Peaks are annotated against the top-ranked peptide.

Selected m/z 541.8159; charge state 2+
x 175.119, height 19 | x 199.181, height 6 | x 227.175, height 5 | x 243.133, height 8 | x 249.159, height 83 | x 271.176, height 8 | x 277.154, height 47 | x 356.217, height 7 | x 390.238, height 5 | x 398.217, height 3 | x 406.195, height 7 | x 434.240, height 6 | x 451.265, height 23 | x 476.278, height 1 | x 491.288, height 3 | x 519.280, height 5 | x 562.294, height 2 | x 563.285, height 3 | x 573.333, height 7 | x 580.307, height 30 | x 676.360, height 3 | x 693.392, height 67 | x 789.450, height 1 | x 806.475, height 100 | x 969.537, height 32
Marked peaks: 175.12 y1, 199.18 int IL-28, 227.18 int IL, 243.13 int LE, 249.16 a2, 271.18 y2-17, 277.15 b2, 356.22 int ILE, 390.24 b3, 406.20 int LEY, 434.24 y3-17, 451.27 y3, 519.28 int YILE, 562.29 y4-18, 563.29 y4-17, 580.31 y4, 676.36 y5-17, 693.39 y5, 789.45 y6-17, 806.48 y6, 969.54 y7
Best candidate: IYILEYLR, 99%
Molecular formula: C53H83N11O13; Error: +0.1 ppm; Intensity explained: 97%; Cleavages seen: 6 of 7; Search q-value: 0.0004; Precursor neutral mass: 1081.617 Da; Cleavage: one end was not made by the enzyme; Order taken from the database: Y6-L7

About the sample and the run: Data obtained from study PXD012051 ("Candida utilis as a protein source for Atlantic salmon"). The sample material stems from Salmo salar. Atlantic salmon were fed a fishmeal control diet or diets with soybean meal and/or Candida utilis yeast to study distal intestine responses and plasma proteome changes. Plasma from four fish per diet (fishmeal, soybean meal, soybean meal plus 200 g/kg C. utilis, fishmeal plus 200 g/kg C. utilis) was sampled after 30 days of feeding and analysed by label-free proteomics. Recorded for this sample: material: blood plasma. Proteins were subjected to digestion with trypsin. Instrument used: Q Exactive.